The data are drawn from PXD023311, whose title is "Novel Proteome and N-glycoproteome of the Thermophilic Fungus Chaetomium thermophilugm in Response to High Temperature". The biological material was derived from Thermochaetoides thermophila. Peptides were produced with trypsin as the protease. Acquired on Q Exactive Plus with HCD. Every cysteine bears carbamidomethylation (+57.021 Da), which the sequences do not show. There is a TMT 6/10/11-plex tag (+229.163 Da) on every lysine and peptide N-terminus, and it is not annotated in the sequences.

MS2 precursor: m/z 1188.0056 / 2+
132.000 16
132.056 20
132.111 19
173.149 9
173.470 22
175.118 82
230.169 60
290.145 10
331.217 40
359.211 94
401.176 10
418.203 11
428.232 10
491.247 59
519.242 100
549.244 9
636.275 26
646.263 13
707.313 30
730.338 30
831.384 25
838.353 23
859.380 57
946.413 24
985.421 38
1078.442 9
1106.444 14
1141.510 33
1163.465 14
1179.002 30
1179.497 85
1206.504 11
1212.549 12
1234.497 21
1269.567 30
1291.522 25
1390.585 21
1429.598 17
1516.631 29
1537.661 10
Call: ECPNESCGAGVFMASMQDR
Confidence: 99%
Runners-up: nothing close
PTMs: only the fixed ones; Monoisotopic mass: 2374.0013 Da; Precursor error: -2.0 ppm; Cleavages seen: 17 of 18; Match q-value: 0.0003; Protein: 40S ribosomal protein S27a-like protein (CTHT_0018840, G0S2X5); Species: Chaetomium thermophilum
Fragment annotation:
mz,ion
175.118,y1
230.169,cleaved tag
290.145,y2
331.217,a1
359.211,b1
401.176,y3-NH3
418.203,y3
491.247,a2
519.242,b2
549.244,y4
636.275,y5
707.313,y6
730.338,b4
831.384,a5
838.353,y7
859.380,b5
946.413,b6
985.421,y8
1078.442,a7
1106.444,b7
1141.510,y10
1163.465,b8
1179.002,parent-H2O++
1179.497,parent-NH3++
1206.504,a9
1212.549,y11
1234.497,b9
1269.567,y12
1291.522,b10
1390.585,b11
1429.598,y13
1516.631,y14
1537.661,b12